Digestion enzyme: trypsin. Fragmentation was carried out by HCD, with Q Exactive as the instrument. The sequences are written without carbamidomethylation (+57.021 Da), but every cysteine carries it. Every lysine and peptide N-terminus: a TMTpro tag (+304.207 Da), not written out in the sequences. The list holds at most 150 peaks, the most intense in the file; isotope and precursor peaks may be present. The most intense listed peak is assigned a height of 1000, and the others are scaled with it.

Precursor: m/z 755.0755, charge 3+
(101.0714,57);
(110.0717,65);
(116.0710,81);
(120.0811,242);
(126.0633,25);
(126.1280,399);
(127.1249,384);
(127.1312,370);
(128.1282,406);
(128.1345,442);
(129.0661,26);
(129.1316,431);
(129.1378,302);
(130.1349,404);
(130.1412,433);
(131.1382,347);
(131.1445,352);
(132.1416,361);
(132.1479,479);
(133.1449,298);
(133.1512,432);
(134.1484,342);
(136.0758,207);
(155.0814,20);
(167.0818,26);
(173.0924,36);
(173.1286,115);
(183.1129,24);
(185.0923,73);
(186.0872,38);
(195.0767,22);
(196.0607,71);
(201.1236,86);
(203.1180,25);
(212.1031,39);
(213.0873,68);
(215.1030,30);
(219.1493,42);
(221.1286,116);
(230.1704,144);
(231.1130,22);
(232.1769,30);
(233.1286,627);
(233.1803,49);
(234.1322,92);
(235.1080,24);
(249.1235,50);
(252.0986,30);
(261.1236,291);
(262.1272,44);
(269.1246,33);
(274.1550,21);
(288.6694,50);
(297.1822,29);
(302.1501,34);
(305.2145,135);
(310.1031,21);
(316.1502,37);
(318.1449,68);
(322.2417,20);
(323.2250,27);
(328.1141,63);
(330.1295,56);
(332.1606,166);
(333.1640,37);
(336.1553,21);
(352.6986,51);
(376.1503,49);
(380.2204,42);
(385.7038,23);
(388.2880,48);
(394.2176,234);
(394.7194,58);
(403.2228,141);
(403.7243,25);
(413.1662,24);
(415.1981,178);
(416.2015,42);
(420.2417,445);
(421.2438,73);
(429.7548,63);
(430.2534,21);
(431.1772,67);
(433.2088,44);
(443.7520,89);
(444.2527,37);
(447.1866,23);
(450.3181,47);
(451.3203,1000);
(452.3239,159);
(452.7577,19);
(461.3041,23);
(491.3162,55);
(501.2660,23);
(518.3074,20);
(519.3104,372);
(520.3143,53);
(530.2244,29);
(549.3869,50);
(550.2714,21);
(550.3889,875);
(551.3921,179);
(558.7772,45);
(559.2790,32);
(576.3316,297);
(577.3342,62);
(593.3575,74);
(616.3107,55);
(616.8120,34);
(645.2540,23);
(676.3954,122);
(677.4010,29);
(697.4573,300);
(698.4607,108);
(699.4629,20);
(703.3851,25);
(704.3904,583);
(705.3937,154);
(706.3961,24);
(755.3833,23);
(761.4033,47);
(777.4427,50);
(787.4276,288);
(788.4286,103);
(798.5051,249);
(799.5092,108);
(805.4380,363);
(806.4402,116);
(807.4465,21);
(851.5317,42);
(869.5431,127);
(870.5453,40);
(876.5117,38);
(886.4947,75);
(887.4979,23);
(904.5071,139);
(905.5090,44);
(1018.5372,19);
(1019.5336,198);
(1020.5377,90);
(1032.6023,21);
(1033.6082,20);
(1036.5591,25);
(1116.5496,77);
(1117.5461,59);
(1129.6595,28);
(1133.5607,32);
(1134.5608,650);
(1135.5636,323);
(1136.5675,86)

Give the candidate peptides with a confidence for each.
* DVGQTVDDPYATFVK, probability 99%

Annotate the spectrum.
imm. Q at 101.07, imm. F at 120.08, reporter at 126.13, reporter at 127.12, reporter at 127.13, reporter at 128.13, reporter at 128.13, reporter at 129.13, reporter at 129.14, reporter at 130.13, reporter at 130.14, reporter at 131.14, reporter at 131.14, reporter at 132.14, reporter at 132.15, reporter at 133.14, reporter at 133.15, reporter at 134.15, imm. Y at 136.08, int AT-H2O at 155.08, int AT at 173.09, int TV-CO at 173.13, int TV-H2O at 183.11, int DP-CO at 185.09, int GQ at 186.09, int TV at 201.12, int DP at 213.09, int VD at 215.10, int TF-CO at 221.13, int TF-H2O at 231.11, int PY-CO at 233.13, int PY-CO isotope at 234.13, int YA at 235.11, int TF at 249.12, int PY at 261.12, int PY isotope at 262.13, cleaved tag at 305.21, int TVD at 316.15, int YAT-H2O at 318.14, int DDP at 328.11, int VDD at 330.13, int PYA at 332.16, int PYA isotope at 333.16, int YAT at 336.16, int DPY at 376.15, b1 at 420.24, b1 isotope at 421.24, int TVDD at 431.18, int PYAT at 433.21, int DPYA at 447.19, y1 at 451.32, y1 isotope at 452.32, a2 at 491.32, b2 at 519.31, b2 isotope at 520.31, y2 at 550.39, y2 isotope at 551.39, b3 at 576.33, b3 isotope at 577.33, a4 at 676.40, a4 isotope at 677.40, y3 at 697.46, y3 isotope at 698.46, y3 2nd isotope at 699.46, b4 at 704.39, b4 isotope at 705.39, b4 2nd isotope at 706.40, a5 at 777.44, b5-H2O at 787.43, b5-H2O isotope at 788.43, y4 at 798.51, y4 isotope at 799.51, b5 at 805.44, b5 isotope at 806.44, b5 2nd isotope at 807.45, y5-H2O at 851.53, y5 at 869.54, y5 isotope at 870.55, a6 at 876.51, b6-H2O at 886.49, b6-H2O isotope at 887.50, b6 at 904.51, b6 isotope at 905.51, b7 at 1019.53, b7 isotope at 1020.54, y6 at 1032.60, y6 isotope at 1033.61, b8-H2O at 1116.55, b8-H2O isotope at 1117.55, y7 at 1129.66, b8 at 1134.56, b8 isotope at 1135.56, b8 2nd isotope at 1136.57